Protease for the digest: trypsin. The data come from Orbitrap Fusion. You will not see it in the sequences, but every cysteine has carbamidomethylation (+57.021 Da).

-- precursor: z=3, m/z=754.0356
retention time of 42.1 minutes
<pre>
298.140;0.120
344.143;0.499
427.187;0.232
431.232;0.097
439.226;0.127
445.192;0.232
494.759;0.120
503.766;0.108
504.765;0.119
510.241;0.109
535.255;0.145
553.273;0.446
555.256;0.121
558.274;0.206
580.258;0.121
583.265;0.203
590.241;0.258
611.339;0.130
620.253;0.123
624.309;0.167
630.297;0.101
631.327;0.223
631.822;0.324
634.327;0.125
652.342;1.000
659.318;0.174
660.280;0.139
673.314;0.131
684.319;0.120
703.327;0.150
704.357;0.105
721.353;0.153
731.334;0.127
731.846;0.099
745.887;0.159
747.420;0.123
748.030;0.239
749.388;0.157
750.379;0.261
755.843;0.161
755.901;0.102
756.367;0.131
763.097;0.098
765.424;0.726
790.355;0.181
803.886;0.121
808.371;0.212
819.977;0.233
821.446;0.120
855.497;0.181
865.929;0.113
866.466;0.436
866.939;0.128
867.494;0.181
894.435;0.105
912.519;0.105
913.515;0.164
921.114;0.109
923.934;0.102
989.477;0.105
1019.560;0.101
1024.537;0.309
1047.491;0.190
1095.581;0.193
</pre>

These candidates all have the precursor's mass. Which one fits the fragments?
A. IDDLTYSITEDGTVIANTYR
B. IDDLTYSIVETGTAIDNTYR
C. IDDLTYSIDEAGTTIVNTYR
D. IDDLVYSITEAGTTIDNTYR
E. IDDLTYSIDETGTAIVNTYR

C: IDDLTYSIDEAGTTIVNTYR.

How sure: 0.99
Ion assignments: 344.143 (b3), 439.226 (y3), 445.192 (int. DDLT), 503.766 (y9-H2O(2+)), 535.255 (y4-H2O), 553.273 (y4), 558.274 (b5), 634.327 (y5-H2O), 652.342 (y5), 703.327 (b6-H2O), 721.353 (b6), 747.420 (y6-H2O), 748.030 (p-H2O(3+)), 765.424 (y6), 790.355 (b7-H2O), 808.371 (b7), 866.466 (y7), 1024.537 (y9), 1095.581 (y10)